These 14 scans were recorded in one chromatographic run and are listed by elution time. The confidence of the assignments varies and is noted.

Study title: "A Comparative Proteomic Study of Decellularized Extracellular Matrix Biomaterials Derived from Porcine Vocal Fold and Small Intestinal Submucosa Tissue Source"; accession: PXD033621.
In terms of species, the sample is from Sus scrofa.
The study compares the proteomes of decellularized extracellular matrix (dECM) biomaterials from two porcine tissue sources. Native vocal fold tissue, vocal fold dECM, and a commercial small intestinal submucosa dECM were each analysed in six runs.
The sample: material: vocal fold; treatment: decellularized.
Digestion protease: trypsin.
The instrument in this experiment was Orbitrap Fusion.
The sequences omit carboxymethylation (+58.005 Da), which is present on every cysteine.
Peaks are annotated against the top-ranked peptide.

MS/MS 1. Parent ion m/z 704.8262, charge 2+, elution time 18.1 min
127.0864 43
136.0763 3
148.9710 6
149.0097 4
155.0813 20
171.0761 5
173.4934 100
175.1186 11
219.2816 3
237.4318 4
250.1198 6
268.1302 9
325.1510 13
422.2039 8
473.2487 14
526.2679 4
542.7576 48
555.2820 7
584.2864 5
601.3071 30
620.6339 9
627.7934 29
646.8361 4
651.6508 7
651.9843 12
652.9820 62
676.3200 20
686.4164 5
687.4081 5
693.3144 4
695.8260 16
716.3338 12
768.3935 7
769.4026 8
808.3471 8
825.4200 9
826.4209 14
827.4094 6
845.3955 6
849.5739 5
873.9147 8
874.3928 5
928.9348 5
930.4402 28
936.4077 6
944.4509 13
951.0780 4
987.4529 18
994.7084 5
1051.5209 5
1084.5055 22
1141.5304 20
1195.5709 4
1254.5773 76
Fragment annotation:
175.1186  y1
987.4529  y10
1084.5055  y11
542.7576  y11(2+)
1141.5304  y12
1254.5773  y13
627.7934  y13(2+)
676.3200  y14(2+)
155.0813  b2
268.1302  b3
325.1510  b4
422.2039  b5
250.1198  b3-H2O
127.0864  a2
695.8260  precursor-H2O(2+)
171.0761  internal P[+15.9949]G
Leading candidate: GPP[+15.9949]GPTGANGP[+15.9949]P[+15.9949]GER
Confidence: 0.40
Alternatives: none found

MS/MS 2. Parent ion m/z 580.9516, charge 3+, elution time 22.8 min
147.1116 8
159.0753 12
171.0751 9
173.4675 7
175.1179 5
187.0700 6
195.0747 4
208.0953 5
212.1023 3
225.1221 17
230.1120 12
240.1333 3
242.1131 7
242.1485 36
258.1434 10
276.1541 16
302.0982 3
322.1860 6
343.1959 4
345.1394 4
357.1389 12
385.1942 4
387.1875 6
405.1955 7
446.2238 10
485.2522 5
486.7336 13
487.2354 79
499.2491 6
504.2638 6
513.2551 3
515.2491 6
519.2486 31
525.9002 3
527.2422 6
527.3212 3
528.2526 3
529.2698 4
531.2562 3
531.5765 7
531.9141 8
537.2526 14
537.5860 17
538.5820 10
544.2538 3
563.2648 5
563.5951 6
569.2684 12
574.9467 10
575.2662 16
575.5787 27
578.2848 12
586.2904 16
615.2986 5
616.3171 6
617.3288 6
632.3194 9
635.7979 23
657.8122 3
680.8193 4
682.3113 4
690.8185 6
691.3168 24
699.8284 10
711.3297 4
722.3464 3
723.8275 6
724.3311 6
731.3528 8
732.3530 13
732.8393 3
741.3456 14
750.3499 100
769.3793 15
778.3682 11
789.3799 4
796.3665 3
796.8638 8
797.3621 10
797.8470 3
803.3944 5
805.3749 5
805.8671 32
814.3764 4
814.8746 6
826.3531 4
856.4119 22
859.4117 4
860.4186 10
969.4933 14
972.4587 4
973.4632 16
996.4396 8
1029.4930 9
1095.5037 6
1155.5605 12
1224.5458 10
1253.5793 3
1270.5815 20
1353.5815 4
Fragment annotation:
147.1116  y1
276.1541  y2
405.1955  y3
504.2638  y4
632.3194  y5
769.3793  y6
385.1942  y6(2+)
856.4119  y7
969.4933  y8
485.2522  y8(2+)
1155.5605  y10
578.2848  y10(2+)
1270.5815  y11
635.7979  y11(2+)
699.8284  y12(2+)
750.3499  y13(2+)
814.3764  y14(2+)
242.1485  b2
343.1959  b3
972.4587  b9
258.1434  y2-H2O
387.1875  y3-H2O
487.2354  y4-NH3
615.2986  y5-NH3
690.8185  y12-H2O(2+)
691.3168  y12-NH3(2+)
741.3456  y13-H2O(2+)
805.3749  y14-H2O(2+)
805.8671  y14-NH3(2+)
225.1221  b2-NH3
574.9467  precursor-H2O(3+)
159.0753  internal GE-CO
187.0700  internal GE
212.1023  internal QT-H2O
230.1120  internal QT
302.0982  internal N[+0.9840]GE
345.1394  internal TQN[+0.9840]
814.8746  y14(2+)+i
Leading candidate: LQTQN[+0.9840]GELSHQVEEK
Confidence: 0.99
Alternatives: none found
Calculated monoisotopic mass: 1739.8326 Da
Cleavages seen: 13 of 14

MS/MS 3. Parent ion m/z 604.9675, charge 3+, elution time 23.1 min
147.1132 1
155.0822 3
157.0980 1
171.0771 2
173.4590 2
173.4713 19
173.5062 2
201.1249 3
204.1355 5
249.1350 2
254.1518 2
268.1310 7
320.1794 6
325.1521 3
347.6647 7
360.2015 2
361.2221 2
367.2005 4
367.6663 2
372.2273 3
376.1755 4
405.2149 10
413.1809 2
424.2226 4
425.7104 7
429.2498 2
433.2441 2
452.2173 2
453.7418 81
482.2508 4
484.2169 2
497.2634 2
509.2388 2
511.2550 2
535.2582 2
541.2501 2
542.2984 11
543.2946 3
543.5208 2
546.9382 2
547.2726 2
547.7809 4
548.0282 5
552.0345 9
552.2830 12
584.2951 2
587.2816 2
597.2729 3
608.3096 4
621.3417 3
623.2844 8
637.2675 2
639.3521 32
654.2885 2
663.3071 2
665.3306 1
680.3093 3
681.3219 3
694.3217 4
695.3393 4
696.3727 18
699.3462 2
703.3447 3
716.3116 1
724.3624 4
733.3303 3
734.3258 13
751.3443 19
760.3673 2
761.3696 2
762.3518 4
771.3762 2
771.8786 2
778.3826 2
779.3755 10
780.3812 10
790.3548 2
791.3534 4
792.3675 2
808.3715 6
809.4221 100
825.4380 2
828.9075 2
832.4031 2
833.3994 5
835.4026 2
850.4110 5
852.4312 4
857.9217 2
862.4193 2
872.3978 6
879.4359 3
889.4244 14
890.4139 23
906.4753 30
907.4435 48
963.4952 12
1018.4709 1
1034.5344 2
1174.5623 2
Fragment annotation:
147.1132  y1
204.1355  y2
372.2273  y4
429.2498  y5
542.2984  y6
639.3521  y7
320.1794  y7(2+)
696.3727  y8
809.4221  y9
405.2149  y9(2+)
906.4753  y10
453.7418  y10(2+)
963.4952  y11
482.2508  y11(2+)
1034.5344  y12
780.3812  y18(2+)
828.9075  y19(2+)
157.0980  b2
254.1518  b3
367.2005  b4
424.2226  b5
608.3096  b7
665.3306  b8
779.3755  b9
850.4110  b10
1174.5623  b14
771.3762  y18-H2O(2+)
761.3696  b9-H2O
762.3518  b9-NH3
832.4031  b10-H2O
889.4244  b11-H2O
890.4139  b11-NH3
155.0822  internal GP
171.0771  internal P[+15.9949]G
268.1310  internal GPP[+15.9949]
325.1521  internal GPP[+15.9949]G
452.2173  internal PP[+15.9949]GPS
484.2169  internal PSGNAG
509.2388  internal PP[+15.9949]GPSG
535.2582  internal PP[+15.9949]GPP[+15.9949]G
771.8786  y18-H2O(2+)+i
Leading candidate: VGPP[+15.9949]GPSGNAGPP[+15.9949]GPP[+15.9949]GPAGK
Confidence: 0.90
Alternatives: none found
Calculated monoisotopic mass: 1811.8802 Da
Cleavages seen: 17 of 20

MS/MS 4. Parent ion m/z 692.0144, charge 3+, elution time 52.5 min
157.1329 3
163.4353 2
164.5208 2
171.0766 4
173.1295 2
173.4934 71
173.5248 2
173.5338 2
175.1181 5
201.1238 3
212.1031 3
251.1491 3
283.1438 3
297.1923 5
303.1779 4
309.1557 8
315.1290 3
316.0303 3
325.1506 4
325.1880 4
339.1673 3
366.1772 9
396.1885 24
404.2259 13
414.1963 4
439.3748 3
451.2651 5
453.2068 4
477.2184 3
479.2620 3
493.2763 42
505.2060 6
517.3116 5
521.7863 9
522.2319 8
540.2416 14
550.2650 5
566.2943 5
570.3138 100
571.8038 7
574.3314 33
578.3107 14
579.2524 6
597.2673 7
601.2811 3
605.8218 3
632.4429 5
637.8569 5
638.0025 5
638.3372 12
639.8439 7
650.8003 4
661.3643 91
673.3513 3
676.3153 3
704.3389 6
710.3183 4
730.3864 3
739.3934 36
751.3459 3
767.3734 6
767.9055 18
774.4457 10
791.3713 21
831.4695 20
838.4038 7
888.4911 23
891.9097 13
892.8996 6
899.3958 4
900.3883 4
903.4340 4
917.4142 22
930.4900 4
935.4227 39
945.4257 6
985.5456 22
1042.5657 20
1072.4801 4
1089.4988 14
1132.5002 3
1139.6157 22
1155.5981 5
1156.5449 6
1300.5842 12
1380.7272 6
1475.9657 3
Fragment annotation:
175.1181  y1
303.1779  y3
404.2259  y4
517.3116  y5
574.3314  y6
661.3643  y7
774.4457  y8
831.4695  y9
888.4911  y10
985.5456  y11
493.2763  y11(2+)
1042.5657  y12
521.7863  y12(2+)
1139.6157  y13
570.3138  y13(2+)
1380.7272  y16
739.3934  y17(2+)
767.9055  y18(2+)
315.1290  b4
540.2416  b6
597.2673  b7
935.4227  b11
1089.4988  b13
1300.5842  b16
730.3864  y17-H2O(2+)
522.2319  b6-H2O
579.2524  b7-H2O
917.4142  b11-H2O
1072.4801  b13-NH3
171.0766  internal P[+15.9949]G
173.1295  internal IS-CO
201.1238  internal IS
212.1031  internal GPG
309.1557  internal PGPG
325.1506  internal GPP[+15.9949]G
325.1880  internal PGGI
339.1673  internal PP[+15.9949]GA
366.1772  internal PGPGG
396.1885  internal P[+15.9949]GPQ
453.2068  internal P[+15.9949]GPQG
479.2620  internal PGPGGI
550.2650  internal P[+15.9949]GPQGP
Leading candidate: GSP[+15.9949]GPQGPP[+15.9949]GAPGPGGISGITGAR
Confidence: 0.70
Alternatives: none found

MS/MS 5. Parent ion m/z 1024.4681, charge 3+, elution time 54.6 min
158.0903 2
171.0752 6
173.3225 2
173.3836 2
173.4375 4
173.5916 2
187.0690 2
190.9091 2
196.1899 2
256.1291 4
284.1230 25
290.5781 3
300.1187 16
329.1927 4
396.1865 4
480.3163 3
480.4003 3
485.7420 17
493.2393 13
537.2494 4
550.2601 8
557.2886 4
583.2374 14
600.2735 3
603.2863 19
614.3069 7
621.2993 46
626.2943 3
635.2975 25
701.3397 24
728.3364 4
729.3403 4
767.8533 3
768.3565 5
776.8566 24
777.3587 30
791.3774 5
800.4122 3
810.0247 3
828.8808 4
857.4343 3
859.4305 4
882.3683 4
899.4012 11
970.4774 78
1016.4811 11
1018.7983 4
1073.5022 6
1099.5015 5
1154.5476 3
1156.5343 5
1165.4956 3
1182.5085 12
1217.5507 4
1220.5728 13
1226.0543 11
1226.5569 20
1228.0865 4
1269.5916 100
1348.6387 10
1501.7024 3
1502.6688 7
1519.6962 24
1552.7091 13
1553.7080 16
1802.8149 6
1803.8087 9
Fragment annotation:
329.1927  y3
557.2886  y5
614.3069  y6
701.3397  y7
800.4122  y8
857.4343  y9
970.4774  y10
485.7420  y10(2+)
1156.5343  y12
1269.5916  y13
635.2975  y13(2+)
728.3364  y15(2+)
1552.7091  y16
776.8566  y16(2+)
1226.0543  y25(2+)
493.2393  b6
550.2601  b7
621.2993  b8
791.3774  b10
1016.4811  b12
1073.5022  b13
1220.5728  b14
1348.6387  b15
1519.6962  b17
1802.8149  b20
158.0903  y1-NH3
626.2943  y13-H2O(2+)
767.8533  y16-H2O(2+)
1217.5507  y25-NH3(2+)
603.2863  b8-H2O
1501.7024  b17-H2O
1502.6688  b17-NH3
1018.7983  precursor-NH3(3+)
171.0752  internal P[+15.9949]G
284.1230  internal PGE
300.1187  internal GEP[+15.9949]
396.1865  internal P[+15.9949]GPQ
583.2374  internal PGEP[+15.9949]GE
768.3565  y16-H2O(2+)+i
777.3587  y16(2+)+i
1226.5569  y25(2+)+i
1553.7080  y16+i
1803.8087  b20+i
Leading candidate: GPP[+15.9949]GPAGAP[+15.9949]GPQGFQGNPGEP[+15.9949]GEP[+15.9949]GVSGPMGPR
Confidence: 0.50
Alternatives: GP[+15.9949]PGPAGAP[+15.9949]GPQGFQGNPGEP[+15.9949]GEP[+15.9949]GVSGPMGPR (prob. 0.20)
Positional isomers that this scan does not fully resolve.

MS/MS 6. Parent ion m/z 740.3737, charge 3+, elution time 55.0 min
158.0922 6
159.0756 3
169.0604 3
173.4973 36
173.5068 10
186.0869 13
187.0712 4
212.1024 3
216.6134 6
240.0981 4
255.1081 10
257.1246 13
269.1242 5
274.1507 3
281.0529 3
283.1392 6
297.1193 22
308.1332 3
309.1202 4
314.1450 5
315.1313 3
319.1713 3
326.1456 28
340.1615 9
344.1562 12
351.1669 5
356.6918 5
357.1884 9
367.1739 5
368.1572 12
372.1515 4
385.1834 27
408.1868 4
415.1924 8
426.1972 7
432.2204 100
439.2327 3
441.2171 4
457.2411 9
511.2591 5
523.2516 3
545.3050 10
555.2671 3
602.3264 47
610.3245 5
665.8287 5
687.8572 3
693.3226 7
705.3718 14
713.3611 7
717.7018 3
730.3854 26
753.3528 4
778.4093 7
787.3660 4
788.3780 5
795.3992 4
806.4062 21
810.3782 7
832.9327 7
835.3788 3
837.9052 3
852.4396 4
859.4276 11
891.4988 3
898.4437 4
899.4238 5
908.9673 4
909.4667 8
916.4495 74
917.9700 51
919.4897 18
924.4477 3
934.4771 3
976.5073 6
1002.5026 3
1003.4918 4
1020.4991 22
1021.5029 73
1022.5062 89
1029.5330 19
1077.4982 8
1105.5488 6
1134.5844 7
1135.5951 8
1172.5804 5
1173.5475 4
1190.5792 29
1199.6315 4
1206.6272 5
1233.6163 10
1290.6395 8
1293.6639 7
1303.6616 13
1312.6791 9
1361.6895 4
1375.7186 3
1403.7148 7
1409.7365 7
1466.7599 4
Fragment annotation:
319.1713  y3
432.2204  y4
216.6134  y4(2+)
545.3050  y5
602.3264  y6
730.3854  y7
859.4276  y8
916.4495  y9
1029.5330  y10
1199.6315  y12
1312.6791  y13
1409.7365  y14
705.3718  y14(2+)
1466.7599  y15
832.9327  y17(2+)
917.9700  y19(2+)
257.1246  b3
314.1450  b4
385.1834  b5
753.3528  b9
810.3782  b10
1077.4982  b13
1190.5792  b14
1303.6616  b15
158.0922  y1-NH3
415.1924  y4-NH3
713.3611  y7-NH3
356.6918  y7-H2O(2+)
898.4437  y9-H2O
899.4238  y9-NH3
852.4396  y18-H2O(2+)
908.9673  y19-H2O(2+)
240.0981  b3-NH3
297.1193  b4-NH3
367.1739  b5-H2O
368.1572  b5-NH3
1172.5804  b14-H2O
1173.5475  b14-NH3
357.1884  a5
159.0756  internal TG
169.0604  internal GE-H2O
186.0869  internal QG
187.0712  internal GE
315.1313  internal GEQ
372.1515  internal GEQG
426.1972  internal P[+15.9949]GPTG
523.2516  internal P[+15.9949]GPTGP
909.4667  y19-H2O(2+)+i
Leading candidate: GAQGAP[+15.9949]GPTGPP[+15.9949]GLIGEQGIP[+15.9949]GSR
Confidence: 0.70
Alternatives: none found

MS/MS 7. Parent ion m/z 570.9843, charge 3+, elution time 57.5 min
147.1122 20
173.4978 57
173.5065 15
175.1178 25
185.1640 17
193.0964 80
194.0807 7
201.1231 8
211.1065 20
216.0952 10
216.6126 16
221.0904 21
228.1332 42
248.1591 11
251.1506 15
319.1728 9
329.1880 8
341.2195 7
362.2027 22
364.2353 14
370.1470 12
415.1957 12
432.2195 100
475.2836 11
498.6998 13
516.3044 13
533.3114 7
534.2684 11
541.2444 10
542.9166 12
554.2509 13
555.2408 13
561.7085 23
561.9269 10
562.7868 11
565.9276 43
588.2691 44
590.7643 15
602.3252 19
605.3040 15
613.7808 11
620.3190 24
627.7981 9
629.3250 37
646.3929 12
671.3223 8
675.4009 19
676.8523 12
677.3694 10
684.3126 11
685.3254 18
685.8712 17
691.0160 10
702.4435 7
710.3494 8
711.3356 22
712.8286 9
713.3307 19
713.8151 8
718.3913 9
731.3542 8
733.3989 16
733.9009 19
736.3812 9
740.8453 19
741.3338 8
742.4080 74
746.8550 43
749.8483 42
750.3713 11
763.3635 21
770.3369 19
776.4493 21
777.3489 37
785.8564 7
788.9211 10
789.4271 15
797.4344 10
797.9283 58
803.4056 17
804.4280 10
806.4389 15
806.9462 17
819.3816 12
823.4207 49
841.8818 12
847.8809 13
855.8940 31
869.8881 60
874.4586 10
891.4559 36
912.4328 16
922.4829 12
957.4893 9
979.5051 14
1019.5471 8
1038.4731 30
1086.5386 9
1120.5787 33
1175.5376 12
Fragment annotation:
147.1122  y1
248.1591  y2
362.2027  y3
475.2836  y4
675.4009  y6
776.4493  y7
1019.5471  y9
1120.5787  y10
629.3250  y11(2+)
685.8712  y12(2+)
742.4080  y13(2+)
806.4389  y14(2+)
228.1332  b2
341.2195  b3
874.4586  y8-NH3
620.3190  y11-H2O(2+)
676.8523  y12-H2O(2+)
733.3989  y13-H2O(2+)
733.9009  y13-NH3(2+)
797.4344  y14-H2O(2+)
797.9283  y14-NH3(2+)
211.1065  b2-NH3
364.2353  internal LLH
806.9462  y14(2+)+i
Leading candidate: VQLLHTQN[+0.9840]TSLINTK
Confidence: 0.80
Alternatives: VQLLHTQ[+0.9840]NTSLINTK (prob. 0.15)
Positional isomers that this scan does not fully resolve.

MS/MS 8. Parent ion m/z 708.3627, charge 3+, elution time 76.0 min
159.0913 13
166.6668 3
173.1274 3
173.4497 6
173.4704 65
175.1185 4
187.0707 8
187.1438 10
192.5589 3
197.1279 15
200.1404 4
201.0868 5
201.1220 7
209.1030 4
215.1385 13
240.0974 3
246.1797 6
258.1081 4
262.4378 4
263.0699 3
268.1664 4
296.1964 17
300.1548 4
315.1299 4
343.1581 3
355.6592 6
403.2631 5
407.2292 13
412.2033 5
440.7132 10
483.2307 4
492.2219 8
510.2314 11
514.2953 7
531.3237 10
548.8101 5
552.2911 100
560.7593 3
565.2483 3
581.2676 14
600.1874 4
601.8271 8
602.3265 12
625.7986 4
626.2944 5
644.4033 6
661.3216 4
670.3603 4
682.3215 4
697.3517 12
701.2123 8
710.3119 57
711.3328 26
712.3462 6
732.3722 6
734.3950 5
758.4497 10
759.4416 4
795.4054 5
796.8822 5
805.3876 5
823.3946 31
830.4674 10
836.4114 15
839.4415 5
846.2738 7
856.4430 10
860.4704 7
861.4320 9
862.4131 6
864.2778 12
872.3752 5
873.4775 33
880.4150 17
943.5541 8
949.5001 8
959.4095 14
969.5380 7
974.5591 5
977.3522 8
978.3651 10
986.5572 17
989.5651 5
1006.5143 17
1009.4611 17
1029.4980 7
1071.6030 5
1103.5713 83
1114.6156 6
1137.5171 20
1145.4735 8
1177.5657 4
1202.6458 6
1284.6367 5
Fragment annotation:
246.1797  y2
403.2631  y3
531.3237  y4
644.4033  y5
758.4497  y6
873.4775  y7
986.5572  y8
1114.6156  y9
209.1030  b2
510.2314  b5
581.2676  b6
710.3119  b7
355.6592  b7(2+)
823.3946  b8
412.2033  b8(2+)
880.4150  b9
440.7132  b9(2+)
1009.4611  b10
1137.5171  b11
625.7986  b12(2+)
796.8822  b15(2+)
514.2953  y4-NH3
856.4430  y7-NH3
969.5380  y8-NH3
548.8101  y9-H2O(2+)
492.2219  b5-H2O
805.3876  b8-H2O
862.4131  b9-H2O
300.1548  internal VAE
315.1299  internal GEQ
343.1581  internal IDN
626.2944  b12(2+)+i
Leading candidate: HADSVAELGEQIDNLQR[+0.9840]VK
Confidence: 0.90
Alternatives: none found
Calculated monoisotopic mass: 2122.0655 Da
Cleavages seen: 14 of 18

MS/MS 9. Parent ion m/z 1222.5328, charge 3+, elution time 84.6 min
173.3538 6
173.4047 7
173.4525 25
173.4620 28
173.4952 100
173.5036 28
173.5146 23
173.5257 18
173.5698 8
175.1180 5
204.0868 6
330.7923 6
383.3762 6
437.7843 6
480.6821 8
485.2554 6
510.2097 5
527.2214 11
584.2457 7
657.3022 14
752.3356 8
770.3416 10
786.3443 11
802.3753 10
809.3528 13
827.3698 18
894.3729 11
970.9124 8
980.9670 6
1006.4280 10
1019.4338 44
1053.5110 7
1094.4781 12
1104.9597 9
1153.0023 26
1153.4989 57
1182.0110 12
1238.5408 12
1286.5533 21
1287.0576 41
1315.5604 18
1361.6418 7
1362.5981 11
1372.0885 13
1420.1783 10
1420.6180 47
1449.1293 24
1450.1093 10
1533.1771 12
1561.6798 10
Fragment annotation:
175.1180  y1
485.2554  y3
657.3022  y5
786.3443  y6
1006.4280  y8
1153.4989  y9
970.9124  y18(2+)
1019.4338  y19(2+)
1153.0023  y22(2+)
1286.5533  y25(2+)
770.3416  b9
827.3698  b10
1094.4781  b13
1362.5981  y27-H2O(2+)
527.2214  b6-H2O
584.2457  b7-H2O
752.3356  b9-H2O
809.3528  b10-H2O
1287.0576  y25(2+)+i
Leading candidate: GSQGSQGPAGPP[+15.9949]GPP[+15.9949]GPP[+15.9949]GPPGPSGGGYDFGYEGDFYR
Confidence: 0.30
Alternatives: none found

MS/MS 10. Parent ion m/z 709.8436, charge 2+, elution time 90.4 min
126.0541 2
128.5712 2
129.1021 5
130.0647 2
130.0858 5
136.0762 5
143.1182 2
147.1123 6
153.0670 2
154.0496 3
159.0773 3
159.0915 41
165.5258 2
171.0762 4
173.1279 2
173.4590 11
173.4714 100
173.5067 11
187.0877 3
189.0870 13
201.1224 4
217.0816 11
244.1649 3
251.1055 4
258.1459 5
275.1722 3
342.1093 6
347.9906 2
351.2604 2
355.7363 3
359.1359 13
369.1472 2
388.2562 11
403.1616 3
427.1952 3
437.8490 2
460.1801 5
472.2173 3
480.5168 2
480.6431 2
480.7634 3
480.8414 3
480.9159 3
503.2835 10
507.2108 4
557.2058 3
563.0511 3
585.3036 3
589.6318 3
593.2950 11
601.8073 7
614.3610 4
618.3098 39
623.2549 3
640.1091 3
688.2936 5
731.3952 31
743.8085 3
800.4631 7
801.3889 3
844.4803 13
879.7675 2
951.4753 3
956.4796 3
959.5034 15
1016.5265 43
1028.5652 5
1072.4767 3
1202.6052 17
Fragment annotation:
147.1123  y1
275.1722  y2
388.2562  y3
503.2835  y4
618.3098  y5
731.3952  y6
844.4803  y7
959.5034  y8
1016.5265  y9
1202.6052  y10
601.8073  y10(2+)
217.0816  b2
403.1616  b3
460.1801  b4
688.2936  b6
129.1021  y1-H2O
130.0858  y1-NH3
258.1459  y2-NH3
593.2950  y10-NH3(2+)
557.2058  b5-H2O
189.0870  a2
359.1359  internal WGD
472.2173  internal WGDL
159.0915  immonium W
Leading candidate: SEWGDLLN[+0.9840]DLQK
Confidence: 0.99
Alternatives: none found
Calculated monoisotopic mass: 1417.6725 Da
Cleavages seen: 10 of 11

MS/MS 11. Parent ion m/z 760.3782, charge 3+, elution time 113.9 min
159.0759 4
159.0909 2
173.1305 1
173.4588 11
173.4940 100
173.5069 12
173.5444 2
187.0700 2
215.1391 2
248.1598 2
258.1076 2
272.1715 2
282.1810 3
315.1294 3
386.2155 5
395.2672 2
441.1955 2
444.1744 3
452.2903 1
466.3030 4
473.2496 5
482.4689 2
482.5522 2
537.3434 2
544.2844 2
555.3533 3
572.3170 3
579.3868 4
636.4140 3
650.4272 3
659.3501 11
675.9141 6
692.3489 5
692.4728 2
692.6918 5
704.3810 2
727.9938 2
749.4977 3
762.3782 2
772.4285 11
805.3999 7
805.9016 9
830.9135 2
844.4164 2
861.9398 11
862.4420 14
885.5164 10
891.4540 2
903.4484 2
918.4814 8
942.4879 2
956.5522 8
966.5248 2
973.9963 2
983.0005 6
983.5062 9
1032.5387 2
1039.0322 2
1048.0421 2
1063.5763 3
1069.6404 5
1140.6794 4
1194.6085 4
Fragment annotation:
903.4484  y7
1194.6085  y9
704.3810  y11(2+)
805.3999  y13(2+)
861.9398  y14(2+)
918.4814  y15(2+)
983.0005  y16(2+)
187.0700  b2
315.1294  b3
444.1744  b4
973.9963  y16-H2O(2+)
159.0759  a2
159.0909  immonium W
805.9016  y13(2+)+i
862.4420  y14(2+)+i
983.5062  y16(2+)+i
Leading candidate: N[+0.9840]AQEILSDNVYKDDLNWLK
Confidence: 0.85
Alternatives: none found
Calculated monoisotopic mass: 2278.1117 Da
Cleavages seen: 8 of 18

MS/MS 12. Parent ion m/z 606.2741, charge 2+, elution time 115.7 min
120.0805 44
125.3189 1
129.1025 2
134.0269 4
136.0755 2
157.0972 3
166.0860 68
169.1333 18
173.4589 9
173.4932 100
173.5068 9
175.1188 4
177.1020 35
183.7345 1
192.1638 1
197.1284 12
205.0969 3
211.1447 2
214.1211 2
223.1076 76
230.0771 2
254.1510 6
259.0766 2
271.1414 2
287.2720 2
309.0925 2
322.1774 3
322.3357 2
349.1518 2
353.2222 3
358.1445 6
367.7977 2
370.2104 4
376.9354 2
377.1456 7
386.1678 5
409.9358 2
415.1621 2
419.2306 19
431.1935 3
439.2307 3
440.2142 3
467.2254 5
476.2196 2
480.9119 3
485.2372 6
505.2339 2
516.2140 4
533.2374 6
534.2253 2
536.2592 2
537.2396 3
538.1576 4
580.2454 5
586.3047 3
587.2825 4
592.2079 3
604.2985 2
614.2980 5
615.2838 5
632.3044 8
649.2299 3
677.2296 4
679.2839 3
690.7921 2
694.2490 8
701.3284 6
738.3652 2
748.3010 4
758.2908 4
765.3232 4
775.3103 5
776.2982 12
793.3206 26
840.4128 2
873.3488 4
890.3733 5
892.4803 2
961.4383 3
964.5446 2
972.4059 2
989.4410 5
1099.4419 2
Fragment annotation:
166.0860  y1
223.1076  y2
322.1774  y3
419.2306  y4
580.2454  y5
157.0972  b2
370.2104  b4
485.2372  b5
632.3044  b6
793.3206  b7
890.3733  b8
989.4410  b9
205.0969  y2-H2O
467.2254  b5-H2O
614.2980  b6-H2O
615.2838  b6-NH3
775.3103  b7-H2O
776.2982  b7-NH3
873.3488  b8-NH3
972.4059  b9-NH3
129.1025  a2
765.3232  a7
169.1333  internal PV-CO
197.1284  internal PV
214.1211  internal VN
230.0771  internal ND
254.1510  internal PVG
259.0766  internal CP
271.1414  internal GVN
309.0925  internal FC
358.1445  internal CPV
377.1456  internal NDF
386.1678  internal GVND
538.1576  internal NDFC
120.0805  immonium F
Leading candidate: VGVNDFCPVGF
Confidence: 0.99
Alternatives: none found
Calculated monoisotopic mass: 1210.5329 Da
Cleavages seen: 8 of 10

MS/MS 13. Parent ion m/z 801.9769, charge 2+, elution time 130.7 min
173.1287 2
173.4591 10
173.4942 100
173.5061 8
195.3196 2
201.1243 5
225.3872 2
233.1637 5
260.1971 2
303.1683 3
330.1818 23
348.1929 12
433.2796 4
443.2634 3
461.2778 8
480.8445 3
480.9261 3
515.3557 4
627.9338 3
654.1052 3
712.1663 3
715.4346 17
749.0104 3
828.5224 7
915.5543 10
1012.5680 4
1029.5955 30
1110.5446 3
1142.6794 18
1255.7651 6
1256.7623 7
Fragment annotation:
260.1971  y2
515.3557  y4
715.4346  y6
828.5224  y7
915.5543  y8
1029.5955  y9
1142.6794  y10
1255.7651  y11
201.1243  b2
348.1929  b3
461.2778  b4
1012.5680  y9-NH3
330.1818  b3-H2O
443.2634  b4-H2O
173.1287  a2
433.2796  a4
1256.7623  y11+i
Leading candidate: LSFLLNSIAEK[+27.9949]VIK
Confidence: 0.90
Alternatives: none found
Calculated monoisotopic mass: 1601.9392 Da
Cleavages seen: 9 of 13
Taxon: Sus scrofa

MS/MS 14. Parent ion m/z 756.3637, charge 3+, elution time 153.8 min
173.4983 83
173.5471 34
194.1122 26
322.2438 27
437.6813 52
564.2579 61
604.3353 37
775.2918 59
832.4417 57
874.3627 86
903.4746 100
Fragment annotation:
604.3353  y6
832.4417  y8
564.2579  b5
Leading candidate: ASYLEIYN[+0.9840]EDVHDLLGADTK
Confidence: 0.45
Alternatives: none found